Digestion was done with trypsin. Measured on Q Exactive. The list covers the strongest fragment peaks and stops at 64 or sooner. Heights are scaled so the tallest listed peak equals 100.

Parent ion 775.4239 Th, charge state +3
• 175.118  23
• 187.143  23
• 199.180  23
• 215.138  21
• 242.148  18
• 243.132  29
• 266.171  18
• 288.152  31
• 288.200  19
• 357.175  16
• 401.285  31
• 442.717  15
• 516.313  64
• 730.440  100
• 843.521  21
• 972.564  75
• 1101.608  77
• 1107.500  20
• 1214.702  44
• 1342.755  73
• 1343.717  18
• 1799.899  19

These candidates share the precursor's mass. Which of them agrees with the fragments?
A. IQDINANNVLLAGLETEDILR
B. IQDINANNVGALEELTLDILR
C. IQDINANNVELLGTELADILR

B: IQDINANNVGALEELTLDILR.

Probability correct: 99%
Labelled peaks:
m/z 175.118: y1
m/z 288.200: y2
m/z 401.285: y3
m/z 516.313: y4
m/z 730.440: y6
m/z 843.521: y7
m/z 972.564: y8
m/z 1101.608: y9
m/z 1214.702: y10
m/z 1342.755: y12
m/z 242.148: b2
m/z 357.175: b3
m/z 187.143: internal LT-CO
m/z 215.138: internal LT
m/z 243.132: internal LE